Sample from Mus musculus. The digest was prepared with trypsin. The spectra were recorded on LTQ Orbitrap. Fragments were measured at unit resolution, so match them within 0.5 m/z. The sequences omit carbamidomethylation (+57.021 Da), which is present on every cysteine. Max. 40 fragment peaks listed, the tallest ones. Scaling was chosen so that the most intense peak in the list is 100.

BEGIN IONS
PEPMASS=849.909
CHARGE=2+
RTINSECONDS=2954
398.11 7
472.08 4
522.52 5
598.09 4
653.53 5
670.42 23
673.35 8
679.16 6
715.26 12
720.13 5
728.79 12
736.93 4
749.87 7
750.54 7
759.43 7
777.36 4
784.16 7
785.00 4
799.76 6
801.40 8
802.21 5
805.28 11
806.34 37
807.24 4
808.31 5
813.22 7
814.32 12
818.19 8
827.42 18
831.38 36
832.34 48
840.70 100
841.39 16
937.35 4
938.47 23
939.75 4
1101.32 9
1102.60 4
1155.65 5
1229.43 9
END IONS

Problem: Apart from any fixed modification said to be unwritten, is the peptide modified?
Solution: Yes, this peptide has a heavy SILAC label on R13.

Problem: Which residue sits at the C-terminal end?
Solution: Arginine (R).

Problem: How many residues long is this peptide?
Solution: 13 residues in total.

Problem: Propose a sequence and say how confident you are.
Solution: ELVQQYHQFQCGR[+6.0201]
Reliability: confident

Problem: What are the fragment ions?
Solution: 398.11 [y3] | 673.35 [y5] | 801.40 [y6] | 938.47 [y7] | 1101.32 [y8] | 1229.43 [y9] | 728.79 [y11²⁺] | 1155.65 [b9-H2O] | 840.70 [precursor-H2O²⁺] | 802.21 [y6 13C]

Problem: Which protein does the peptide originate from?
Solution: BRISC and BRCA1-A complex member 2 (Babam2, Q8K3W0), residues 119 to 131.